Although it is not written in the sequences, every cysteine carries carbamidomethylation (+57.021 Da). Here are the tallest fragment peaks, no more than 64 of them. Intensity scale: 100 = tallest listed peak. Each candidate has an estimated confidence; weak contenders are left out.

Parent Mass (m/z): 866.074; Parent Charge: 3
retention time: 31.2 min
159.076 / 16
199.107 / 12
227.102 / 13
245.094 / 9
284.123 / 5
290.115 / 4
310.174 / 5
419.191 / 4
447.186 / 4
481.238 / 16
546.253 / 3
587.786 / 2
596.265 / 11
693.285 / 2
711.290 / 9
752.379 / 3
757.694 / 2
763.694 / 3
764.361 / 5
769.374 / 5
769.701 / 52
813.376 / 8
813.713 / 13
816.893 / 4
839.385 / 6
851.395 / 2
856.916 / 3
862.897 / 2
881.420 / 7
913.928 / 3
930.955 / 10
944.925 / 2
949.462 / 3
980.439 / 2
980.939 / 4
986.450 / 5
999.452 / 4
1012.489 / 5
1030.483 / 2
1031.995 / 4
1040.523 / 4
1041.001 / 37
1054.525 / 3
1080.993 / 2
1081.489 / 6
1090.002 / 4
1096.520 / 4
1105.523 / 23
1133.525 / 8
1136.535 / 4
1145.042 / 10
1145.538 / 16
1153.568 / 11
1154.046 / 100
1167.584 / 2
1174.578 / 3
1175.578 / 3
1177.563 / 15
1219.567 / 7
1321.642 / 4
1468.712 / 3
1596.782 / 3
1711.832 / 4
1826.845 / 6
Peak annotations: 310.174 = y2 +YK; 481.238 = y4 +GN; 596.265 = y5 +D; 711.290 = y6 +D; 839.385 = y7 +K; 986.450 = y8 +F; 1133.525 = y9 +F; 752.379 = y12 2+ +RTI; 816.893 = y13 2+ +E; 881.420 = y14 2+ +Q(+0.98); 930.955 = y15 2+ +V; 1012.489 = y16 2+ +Y; 1041.001 = y17 2+ +G; 1105.523 = y18 2+ +E; 1154.046 = y19 2+ +P; 769.701 = y19 3+; 1219.567 = y20 2+ +M; 813.376 = y20 3+; 159.076 = b2 +SA; 290.115 = b3 +M; 693.285 = y6-H2O; 1031.995 = y17-H2O 2+; 1096.520 = y18-H2O 2+; 1145.042 = y19-H2O 2+; 1145.538 = y19-NH3 2+; 199.107 = internal-PE-CO; 227.102 = internal-PE; 284.123 = internal-PEG; 447.186 = internal-PEGY; 546.253 = internal-PEGYV; 813.713 = y20 3+ iso1
Match: SAMPEGYVQ(+0.98)ERTIFFKDDGNYK (confidence 98%)
Modified residues: deamidation on Q9; Elemental formula: C116H170N28O38S; Monoisotopic mass: 2595.1952 Da; Bonds covered: 16 of 21; Order not shown by the fragments: S1-A2, R11-I13, G19-N20, Y21-K22

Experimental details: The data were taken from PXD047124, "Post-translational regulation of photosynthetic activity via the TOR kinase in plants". Taxon: Nicotiana benthamiana. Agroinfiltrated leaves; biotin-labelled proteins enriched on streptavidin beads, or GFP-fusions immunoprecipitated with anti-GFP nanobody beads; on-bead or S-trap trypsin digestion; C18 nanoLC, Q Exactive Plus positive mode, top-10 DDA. Sample conditions: material: leaf; treatment: vehicle (DMSO). Proteins were cut into peptides with trypsin. Dissociation method: HCD.